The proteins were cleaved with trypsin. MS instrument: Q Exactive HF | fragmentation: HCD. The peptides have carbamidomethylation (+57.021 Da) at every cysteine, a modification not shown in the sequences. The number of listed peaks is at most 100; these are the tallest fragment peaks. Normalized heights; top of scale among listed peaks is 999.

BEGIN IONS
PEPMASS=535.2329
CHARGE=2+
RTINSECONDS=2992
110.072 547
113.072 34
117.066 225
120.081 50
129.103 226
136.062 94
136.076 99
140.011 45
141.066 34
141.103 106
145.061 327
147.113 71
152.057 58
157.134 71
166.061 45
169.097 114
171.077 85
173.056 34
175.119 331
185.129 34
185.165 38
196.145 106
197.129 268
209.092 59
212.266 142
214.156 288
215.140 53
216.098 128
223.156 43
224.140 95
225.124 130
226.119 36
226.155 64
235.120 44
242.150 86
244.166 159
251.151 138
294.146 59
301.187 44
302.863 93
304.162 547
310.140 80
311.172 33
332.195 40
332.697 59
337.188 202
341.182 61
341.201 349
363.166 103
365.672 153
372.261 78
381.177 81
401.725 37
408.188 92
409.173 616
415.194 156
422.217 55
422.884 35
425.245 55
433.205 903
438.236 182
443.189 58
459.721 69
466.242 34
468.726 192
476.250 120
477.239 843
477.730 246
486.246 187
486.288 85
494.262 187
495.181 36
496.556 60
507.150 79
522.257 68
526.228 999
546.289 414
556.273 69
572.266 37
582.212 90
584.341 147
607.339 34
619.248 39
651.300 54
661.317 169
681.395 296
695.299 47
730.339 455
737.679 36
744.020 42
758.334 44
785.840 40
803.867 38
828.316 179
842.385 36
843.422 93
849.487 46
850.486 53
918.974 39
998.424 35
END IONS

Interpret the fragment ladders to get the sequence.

The precursor at m/z 535.2329 with charge 2+ has a neutral mass of 1068.451 Da.

y-ion series, C-terminus onward, starting at 19.018 (water plus a proton):
y1 175.119: +156.101 = R
y2 304.162: +129.043 = E
y3 433.205: +129.043 = E
y4 546.289: +113.084 = L/I
y5 661.317: +115.028 = D
y6 828.316: +166.999 = S(+79.97)
Whole peptide (MH+) minus the last y ion: 241.14 = a gap that may be L/I + Q (this step gives no order)

Result: [241.14 Da]S(+79.97)DLEER, incomplete where a mass is shown. I and L are not distinguished.

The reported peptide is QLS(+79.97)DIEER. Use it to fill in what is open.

Gap 241.14 -> QL (241.143)
Whole peptide: calculated 1068.449 Da, measured 1068.451.

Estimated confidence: confident
Assigned peaks: y1 (175.12) | a2 (214.16) | b2-18 (224.14) | b2-17 (225.12) | b2 (242.15) | y2 (304.16) | b3-98 (311.17) | y6-98^2+ (365.67) | y3-18 (415.19) | y7-98^2+ (422.22) | y3 (433.21) | precursor-98^2+ (486.25) | b4-17 (507.15) | precursor-18^2+ (526.23) | y4 (546.29) | b5-18 (619.25) | y5 (661.32) | y6-98 (730.34) | y6 (828.32) | y7-98 (843.42)